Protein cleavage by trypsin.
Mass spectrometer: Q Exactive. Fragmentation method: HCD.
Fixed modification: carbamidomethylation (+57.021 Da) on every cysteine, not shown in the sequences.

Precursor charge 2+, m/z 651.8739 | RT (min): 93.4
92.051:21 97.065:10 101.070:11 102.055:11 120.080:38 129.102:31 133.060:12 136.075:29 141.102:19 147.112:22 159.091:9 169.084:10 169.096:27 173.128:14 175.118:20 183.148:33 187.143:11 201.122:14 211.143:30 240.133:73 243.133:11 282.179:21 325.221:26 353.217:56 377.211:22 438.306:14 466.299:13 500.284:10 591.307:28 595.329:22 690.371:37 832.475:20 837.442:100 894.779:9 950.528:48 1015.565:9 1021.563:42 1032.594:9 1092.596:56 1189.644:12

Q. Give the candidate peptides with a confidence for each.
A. LPAALFVVDTTR
Match confidence: very high

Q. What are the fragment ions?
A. 120.080 -> immonium F, 141.102 -> int. PA-CO, 169.096 -> int. PA, 175.118 -> y1, 183.148 -> a2, 211.143 -> b2, 240.133 -> int. PAA, 282.179 -> b3, 325.221 -> a4, 353.217 -> b4, 377.211 -> y3, 438.306 -> a5, 466.299 -> b5, 500.284 -> int. PAALF, 591.307 -> y5, 595.329 -> y11(2+), 690.371 -> y6, 837.442 -> y7, 950.528 -> y8, 1021.563 -> y9, 1092.596 -> y10, 1189.644 -> y11